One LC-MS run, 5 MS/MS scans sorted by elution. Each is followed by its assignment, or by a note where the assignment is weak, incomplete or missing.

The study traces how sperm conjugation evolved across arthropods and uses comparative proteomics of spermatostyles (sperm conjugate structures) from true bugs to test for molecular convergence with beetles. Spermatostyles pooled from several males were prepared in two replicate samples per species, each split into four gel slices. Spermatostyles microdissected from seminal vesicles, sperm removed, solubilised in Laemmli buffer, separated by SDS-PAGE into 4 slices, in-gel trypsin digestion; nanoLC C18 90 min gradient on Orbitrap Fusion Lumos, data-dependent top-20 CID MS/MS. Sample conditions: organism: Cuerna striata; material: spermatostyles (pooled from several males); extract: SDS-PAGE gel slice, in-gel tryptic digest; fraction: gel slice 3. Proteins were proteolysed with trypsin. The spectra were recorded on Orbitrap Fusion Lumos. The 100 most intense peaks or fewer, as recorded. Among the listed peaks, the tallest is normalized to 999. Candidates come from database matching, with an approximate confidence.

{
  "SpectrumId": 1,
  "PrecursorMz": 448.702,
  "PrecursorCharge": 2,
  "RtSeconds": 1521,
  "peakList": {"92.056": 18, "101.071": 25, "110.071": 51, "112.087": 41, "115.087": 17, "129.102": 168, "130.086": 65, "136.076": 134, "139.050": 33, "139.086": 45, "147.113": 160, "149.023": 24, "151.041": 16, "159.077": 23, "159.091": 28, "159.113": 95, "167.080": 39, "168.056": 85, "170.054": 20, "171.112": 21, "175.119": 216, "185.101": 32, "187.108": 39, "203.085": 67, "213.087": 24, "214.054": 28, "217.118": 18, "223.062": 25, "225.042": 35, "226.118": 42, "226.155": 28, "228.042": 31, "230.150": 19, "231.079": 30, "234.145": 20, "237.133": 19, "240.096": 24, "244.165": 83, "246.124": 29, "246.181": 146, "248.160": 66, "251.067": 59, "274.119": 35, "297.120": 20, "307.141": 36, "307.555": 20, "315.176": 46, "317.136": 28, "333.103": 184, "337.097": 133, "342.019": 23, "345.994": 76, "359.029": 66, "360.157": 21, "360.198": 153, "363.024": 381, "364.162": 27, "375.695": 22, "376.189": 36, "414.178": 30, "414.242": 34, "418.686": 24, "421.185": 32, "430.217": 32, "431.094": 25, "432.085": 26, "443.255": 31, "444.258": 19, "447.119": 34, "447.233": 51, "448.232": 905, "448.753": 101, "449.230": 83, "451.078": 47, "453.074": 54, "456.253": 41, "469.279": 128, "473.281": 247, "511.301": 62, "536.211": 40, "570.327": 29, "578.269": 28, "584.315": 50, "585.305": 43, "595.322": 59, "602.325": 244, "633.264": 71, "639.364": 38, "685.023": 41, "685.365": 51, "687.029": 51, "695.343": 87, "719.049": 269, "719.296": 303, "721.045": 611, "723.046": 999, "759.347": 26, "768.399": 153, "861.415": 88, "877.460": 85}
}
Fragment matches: 147.113 (y1) | 307.141 (y2) | 421.185 (y3) | 536.211 (y4) | 633.264 (y5) | 317.136 (y5^2) | 129.102 (y1-H2O) | 130.086 (y1-NH3) | 136.076 (immonium Y)
Suggested sequence: YVPDNC[+57.0215]K picked at isotope +1 - medium, 75%

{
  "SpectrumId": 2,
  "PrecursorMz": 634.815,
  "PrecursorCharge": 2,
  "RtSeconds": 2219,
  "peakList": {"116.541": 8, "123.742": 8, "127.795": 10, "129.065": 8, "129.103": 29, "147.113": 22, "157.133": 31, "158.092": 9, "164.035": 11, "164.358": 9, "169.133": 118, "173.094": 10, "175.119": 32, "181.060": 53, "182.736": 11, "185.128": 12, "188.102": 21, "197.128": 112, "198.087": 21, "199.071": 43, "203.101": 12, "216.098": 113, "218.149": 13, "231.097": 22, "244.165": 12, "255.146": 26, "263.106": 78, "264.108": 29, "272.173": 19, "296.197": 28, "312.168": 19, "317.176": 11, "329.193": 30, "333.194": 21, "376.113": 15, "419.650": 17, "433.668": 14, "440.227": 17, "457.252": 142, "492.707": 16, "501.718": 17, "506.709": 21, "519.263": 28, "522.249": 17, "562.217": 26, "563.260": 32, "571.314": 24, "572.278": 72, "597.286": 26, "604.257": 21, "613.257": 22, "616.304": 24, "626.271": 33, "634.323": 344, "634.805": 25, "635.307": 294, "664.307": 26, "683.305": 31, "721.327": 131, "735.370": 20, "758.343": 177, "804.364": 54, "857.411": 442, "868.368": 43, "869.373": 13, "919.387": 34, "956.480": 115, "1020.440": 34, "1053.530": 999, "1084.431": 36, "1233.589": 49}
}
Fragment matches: 175.119 (y1) | 272.173 (y2) | 329.193 (y3) | 457.252 (y4) | 572.278 (y5) | 758.343 (y6) | 857.411 (y7) | 956.480 (y8) | 1053.530 (y9) | 216.098 (b2) | 158.092 (y1-NH3) | 255.146 (y2-NH3) | 312.168 (y3-NH3) | 440.227 (y4-NH3) | 198.087 (b2-H2O) | 199.071 (b2-NH3) | 188.102 (a2) | 169.133 (int PV-CO) | 197.128 (int PV) | 296.197 (int PVV) | 597.286 (int PVVE[+57.0215]D)
Suggested sequence: SQPVVE[+57.0215]DQGPR - medium, 75%

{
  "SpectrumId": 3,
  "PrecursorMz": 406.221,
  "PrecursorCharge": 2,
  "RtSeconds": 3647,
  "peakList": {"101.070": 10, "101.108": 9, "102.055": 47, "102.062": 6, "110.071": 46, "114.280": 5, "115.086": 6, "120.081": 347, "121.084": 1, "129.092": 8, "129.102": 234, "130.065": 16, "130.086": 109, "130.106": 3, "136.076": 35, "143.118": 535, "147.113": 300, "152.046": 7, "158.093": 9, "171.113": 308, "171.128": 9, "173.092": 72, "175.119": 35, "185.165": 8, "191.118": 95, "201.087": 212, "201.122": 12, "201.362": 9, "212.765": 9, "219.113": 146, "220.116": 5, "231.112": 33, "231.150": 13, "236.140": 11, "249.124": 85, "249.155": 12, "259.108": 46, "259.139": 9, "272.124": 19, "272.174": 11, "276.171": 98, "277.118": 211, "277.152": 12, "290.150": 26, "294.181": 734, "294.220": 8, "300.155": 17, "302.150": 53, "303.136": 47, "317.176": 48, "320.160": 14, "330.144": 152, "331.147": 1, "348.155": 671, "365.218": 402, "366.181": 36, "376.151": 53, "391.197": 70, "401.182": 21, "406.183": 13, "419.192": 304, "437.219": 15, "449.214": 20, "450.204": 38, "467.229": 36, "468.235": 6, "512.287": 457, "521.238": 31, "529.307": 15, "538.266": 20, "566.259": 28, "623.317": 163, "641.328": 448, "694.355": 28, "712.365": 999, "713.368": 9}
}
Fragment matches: nothing assigned
Suggested sequence: no confident match

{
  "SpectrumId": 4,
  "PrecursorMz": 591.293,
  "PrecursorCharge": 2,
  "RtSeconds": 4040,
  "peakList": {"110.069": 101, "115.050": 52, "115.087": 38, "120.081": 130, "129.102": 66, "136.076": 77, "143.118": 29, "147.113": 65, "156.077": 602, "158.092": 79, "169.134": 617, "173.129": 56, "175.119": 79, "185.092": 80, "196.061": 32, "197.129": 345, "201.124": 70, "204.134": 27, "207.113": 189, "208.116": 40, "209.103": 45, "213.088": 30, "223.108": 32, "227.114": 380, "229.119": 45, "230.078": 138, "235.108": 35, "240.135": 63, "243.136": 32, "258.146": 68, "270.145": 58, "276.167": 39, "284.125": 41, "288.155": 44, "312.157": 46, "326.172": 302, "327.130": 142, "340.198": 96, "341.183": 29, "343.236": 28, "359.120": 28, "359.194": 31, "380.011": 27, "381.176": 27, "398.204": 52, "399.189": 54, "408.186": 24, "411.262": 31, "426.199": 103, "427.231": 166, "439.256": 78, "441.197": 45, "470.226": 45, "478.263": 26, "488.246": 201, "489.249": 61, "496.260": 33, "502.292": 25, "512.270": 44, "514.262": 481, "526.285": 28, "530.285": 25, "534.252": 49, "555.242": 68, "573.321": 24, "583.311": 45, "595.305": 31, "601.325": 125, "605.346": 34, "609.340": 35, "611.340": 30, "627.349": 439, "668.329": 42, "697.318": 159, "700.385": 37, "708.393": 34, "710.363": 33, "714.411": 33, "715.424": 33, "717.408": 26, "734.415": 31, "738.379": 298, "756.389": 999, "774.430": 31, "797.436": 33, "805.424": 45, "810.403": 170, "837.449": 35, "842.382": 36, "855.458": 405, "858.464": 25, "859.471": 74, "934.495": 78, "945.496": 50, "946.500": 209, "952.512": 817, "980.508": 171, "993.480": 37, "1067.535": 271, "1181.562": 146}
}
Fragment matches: 156.077 (y1) | 227.114 (y2) | 340.198 (y3) | 427.231 (y4) | 514.262 (y5) | 627.349 (y6) | 756.389 (y7) | 855.458 (y8) | 952.512 (y9) | 1067.535 (y10) | 115.050 (b2) | 230.078 (b3) | 327.130 (b4) | 426.199 (b5) | 555.242 (b6) | 668.329 (b7) | 842.382 (b9) | 209.103 (y2-H2O) | 609.340 (y6-H2O) | 738.379 (y7-H2O) | 837.449 (y8-H2O) | 934.495 (y9-H2O) | 408.186 (b5-H2O) | 398.204 (a5) | 169.134 (int PV-CO) | 173.129 (int LS-CO) | 185.092 (int DP-CO) | 197.129 (int PV) | 201.124 (int LS) | 213.088 (int DP) | 229.119 (int VE) | 243.136 (int EL) | 270.145 (int LSS-H2O) | 288.155 (int LSS) | 312.157 (int DPV) | 326.172 (int PVE) | 359.194 (int SSLA) | 439.256 (int PVEL) | 441.197 (int DPVE) | 526.285 (int PVELS)
Suggested sequence: GGDPVELSSLAH - high, 99%
Intensity explained: 68%
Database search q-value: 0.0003

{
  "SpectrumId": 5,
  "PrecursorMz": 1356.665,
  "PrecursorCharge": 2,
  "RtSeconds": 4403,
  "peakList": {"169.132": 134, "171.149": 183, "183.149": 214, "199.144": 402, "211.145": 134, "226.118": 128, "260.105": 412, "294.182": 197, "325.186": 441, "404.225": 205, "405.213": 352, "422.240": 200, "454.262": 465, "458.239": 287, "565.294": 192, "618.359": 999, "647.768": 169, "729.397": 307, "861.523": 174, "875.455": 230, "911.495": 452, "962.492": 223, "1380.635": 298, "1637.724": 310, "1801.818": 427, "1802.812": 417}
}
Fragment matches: 294.182 (y2) | 422.240 (y3) | 618.359 (y5) | 875.455 (y7) | 1801.818 (y16) | 199.144 (b2) | 458.239 (b4) | 911.495 (b8) | 404.225 (y3-H2O) | 405.213 (y3-NH3) | 729.397 (y6-NH3) | 171.149 (a2) | 183.149 (int PI-CO) | 211.145 (int PI) | 226.118 (int QP) | 260.105 (int MQ) | 325.186 (int QPV) | 454.262 (int PIKN[+0.9840]) | 1802.812 (y16 M+1)
Suggested sequence: VVMQPIKN[+0.9840]PGAEDNVEDEQPVQFK - fairly high, 90%
Intensity explained: 81%